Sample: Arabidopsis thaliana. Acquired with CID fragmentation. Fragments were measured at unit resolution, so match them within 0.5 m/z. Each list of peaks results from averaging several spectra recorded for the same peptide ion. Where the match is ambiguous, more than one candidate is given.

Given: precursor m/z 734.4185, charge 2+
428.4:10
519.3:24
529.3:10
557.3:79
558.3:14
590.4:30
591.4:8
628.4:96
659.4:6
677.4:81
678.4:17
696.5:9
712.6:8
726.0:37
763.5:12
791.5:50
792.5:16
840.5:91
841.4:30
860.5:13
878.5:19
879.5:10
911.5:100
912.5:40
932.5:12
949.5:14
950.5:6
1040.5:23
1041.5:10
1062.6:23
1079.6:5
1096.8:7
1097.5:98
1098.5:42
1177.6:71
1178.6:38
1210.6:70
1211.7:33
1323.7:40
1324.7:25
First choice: [iTRAQ4plex]-LIGEAYSAIDK[iTRAQ4plex]
Confidence: near certain
Modified residues: an iTRAQ 4-plex tag on the N-terminus and an iTRAQ 4-plex tag on K11
Formula: C61[13C]6H110N14[15N]2O20
Protein match: Small ribosomal subunit protein bS20c (RPS20, Q9ASV6)
Location: 142-152
Residues the ladder does not order: none
Interpreted peaks:
b3: 428.4
y3: 519.3
a4: 529.3
b4: 557.3
b4 M+1: 558.3
y4: 590.4
y4 M+1: 591.4
b5: 628.4
y5-H2O: 659.4
y5: 677.4
y5 M+1: 678.4
a6: 763.5
b6: 791.5
b6 M+1: 792.5
y6: 840.5
y6 M+1: 841.4
b7-H2O: 860.5
b7: 878.5
b7 M+1: 879.5
y7: 911.5
y7 M+1: 912.5
b8-NH3: 932.5
b8: 949.5
b8 M+1: 950.5
y8: 1040.5
y8 M+1: 1041.5
b9: 1062.6
y9-H2O: 1079.6
y9: 1097.5
y9 M+1: 1098.5
b10: 1177.6
b10 M+1: 1178.6
y10: 1210.6
y10 M+1: 1211.7